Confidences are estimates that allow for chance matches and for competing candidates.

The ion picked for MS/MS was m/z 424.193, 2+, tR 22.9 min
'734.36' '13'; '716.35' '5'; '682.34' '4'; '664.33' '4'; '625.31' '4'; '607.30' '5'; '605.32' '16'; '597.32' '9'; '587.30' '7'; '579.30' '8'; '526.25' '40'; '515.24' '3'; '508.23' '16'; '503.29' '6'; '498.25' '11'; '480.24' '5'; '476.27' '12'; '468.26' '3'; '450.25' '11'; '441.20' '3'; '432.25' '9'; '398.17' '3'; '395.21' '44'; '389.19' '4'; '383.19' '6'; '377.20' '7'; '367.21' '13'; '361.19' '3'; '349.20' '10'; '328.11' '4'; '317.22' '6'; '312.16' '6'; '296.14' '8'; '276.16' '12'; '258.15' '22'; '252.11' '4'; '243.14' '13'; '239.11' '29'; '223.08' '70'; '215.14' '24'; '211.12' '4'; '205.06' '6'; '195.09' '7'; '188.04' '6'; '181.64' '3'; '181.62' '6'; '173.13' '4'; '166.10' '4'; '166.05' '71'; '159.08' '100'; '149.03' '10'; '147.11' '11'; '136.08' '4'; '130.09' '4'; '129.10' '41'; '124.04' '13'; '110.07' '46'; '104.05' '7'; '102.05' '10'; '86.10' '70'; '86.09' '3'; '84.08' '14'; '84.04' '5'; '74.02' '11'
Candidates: {"HTGVMVGM[Oxidation]": "very strong"}
PTMs: oxidation on M8 | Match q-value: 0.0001 | Precursor neutral mass: 846.371 Da
Peaks accounted for:
102.05 y1-CH4SO
104.05 imm M
110.07 imm H
159.08 y2-CH4SO
166.05 y1
205.06 y2-H2O
211.12 a2
223.08 y2
239.11 b2
258.15 y3-CH4SO
296.14 b3
367.21 a4
377.20 b4-H2O
389.19 y4-CH4SO
395.21 b4
498.25 a5
508.23 b5-H2O
526.25 b5
597.32 a6
607.30 b6-H2O
625.31 b6
664.33 b7-H2O
682.34 b7

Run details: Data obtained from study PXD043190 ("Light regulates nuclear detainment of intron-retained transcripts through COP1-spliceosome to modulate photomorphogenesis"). Taxonomy: Arabidopsis thaliana. Sample details: genotype: DCS1 overexpression (YFP tag); treatment: immunoprecipitation bait DCS1 (YFP tag). The proteins were cleaved with trypsin. Acquisition: HCD on Orbitrap Fusion.